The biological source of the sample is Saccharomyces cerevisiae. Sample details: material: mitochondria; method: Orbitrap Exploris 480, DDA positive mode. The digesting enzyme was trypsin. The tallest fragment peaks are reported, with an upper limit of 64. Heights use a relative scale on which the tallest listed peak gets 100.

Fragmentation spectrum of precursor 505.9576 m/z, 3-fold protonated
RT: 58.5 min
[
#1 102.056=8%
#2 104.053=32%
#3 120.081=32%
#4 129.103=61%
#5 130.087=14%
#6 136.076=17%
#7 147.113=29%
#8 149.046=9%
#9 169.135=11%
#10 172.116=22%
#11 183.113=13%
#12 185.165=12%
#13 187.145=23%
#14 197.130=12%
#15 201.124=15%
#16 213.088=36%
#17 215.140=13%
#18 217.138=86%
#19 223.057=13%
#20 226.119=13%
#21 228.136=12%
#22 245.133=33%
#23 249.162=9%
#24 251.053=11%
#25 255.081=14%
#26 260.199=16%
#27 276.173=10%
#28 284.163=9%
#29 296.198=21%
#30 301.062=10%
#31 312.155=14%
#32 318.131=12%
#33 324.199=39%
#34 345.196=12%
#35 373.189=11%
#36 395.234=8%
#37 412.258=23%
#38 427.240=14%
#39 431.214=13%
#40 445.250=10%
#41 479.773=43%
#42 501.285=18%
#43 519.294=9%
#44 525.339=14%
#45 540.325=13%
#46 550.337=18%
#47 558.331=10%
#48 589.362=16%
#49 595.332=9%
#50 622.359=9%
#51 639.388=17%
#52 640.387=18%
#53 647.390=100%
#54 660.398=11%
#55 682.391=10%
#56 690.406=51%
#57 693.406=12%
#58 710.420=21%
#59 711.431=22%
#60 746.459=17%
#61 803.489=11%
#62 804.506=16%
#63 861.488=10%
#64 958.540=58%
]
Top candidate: MLVTLPDVPGAFKK
Estimated confidence: confident, 99%
Modified residues: none
Molecular formula: C71H118N16O18S
Precursor error: -1.4 ppm
Explained intensity: 62%
Bond coverage: 8 of 13
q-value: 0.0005
Taxon: Saccharomyces cerevisiae
Neutral mass: 1514.851 Da
Specificity: one end was not made by the enzyme
Residues whose order the peaks leave open: M1-L2, V3-T4, G10-K13
Fragment assignments:
104.053	imm(M)
120.081	imm(F)
129.103	y1-H2O
130.087	y1-NH3
147.113	y1
169.135	int(VP-CO)
183.113	int(VT-H2O)
187.145	int(TL-CO)
197.130	int(VP)
201.124	int(VT)
213.088	int(PD)
215.140	int(TL)
217.138	a2
226.119	int(PGA)
245.133	b2
276.173	int(FK)
312.155	int(PDV)
324.199	y6(2+)
373.189	int(PGAF)
427.240	b4-H2O
445.250	b4
479.773	y9(2+)
501.285	int(PGAFK)
540.325	b5-H2O
550.337	y5
558.331	b5
647.390	y6
746.459	y7
861.488	y8
958.540	y9